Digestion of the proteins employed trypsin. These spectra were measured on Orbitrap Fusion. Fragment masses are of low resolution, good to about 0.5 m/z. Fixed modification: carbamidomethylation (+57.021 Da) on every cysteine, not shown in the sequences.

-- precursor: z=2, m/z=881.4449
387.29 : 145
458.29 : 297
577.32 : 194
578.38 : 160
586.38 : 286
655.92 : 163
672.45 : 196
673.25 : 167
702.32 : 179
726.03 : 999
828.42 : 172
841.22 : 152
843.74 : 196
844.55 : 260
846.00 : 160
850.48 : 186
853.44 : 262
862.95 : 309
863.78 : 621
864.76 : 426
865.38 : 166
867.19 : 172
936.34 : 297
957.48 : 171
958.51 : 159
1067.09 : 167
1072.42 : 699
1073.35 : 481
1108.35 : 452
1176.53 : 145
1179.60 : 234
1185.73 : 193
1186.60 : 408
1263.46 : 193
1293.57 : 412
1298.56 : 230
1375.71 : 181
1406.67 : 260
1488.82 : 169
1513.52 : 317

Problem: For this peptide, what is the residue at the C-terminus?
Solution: R, arginine.

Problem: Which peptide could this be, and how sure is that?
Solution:
1. TM[+15.9949]SQLIDNQEGAAIVR - 99%

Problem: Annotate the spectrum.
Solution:
- 387.29: y3
- 458.29: y4
- 577.32: b5
- 586.38: y6
- 672.45: b6-H2O
- 957.48: y9
- 1072.42: y10
- 1073.35: y10 isotope
- 1176.53: b10
- 1185.73: y11
- 1298.56: y12
- 1375.71: b13
- 1488.82: b14
- 1513.52: y14